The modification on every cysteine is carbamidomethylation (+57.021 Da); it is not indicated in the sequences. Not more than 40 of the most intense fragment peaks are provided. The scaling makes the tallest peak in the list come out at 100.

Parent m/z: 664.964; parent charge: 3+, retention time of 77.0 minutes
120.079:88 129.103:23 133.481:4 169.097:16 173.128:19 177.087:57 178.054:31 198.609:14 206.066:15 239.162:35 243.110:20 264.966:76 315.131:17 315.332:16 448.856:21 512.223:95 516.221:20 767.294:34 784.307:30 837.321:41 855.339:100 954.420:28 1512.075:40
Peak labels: 855.339 (b8) | 120.079 (F immonium) | 177.087 (y2) | 837.321 (b8-H2O) | 767.294 (b7-NH3) | 784.307 (b7) | 954.420 (b9) | 243.110 (internal GGQ) | 315.131 (internal DQA)
Potential peptides:
- QPGEEDQAVSISFGGQEGSA (60%)

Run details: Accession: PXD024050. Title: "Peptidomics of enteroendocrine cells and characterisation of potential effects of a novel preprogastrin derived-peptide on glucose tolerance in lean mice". organism=Mus musculus. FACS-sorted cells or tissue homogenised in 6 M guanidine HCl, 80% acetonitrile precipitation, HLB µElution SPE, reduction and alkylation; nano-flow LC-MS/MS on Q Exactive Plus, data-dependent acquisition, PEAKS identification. Undigested sample; no protease applied.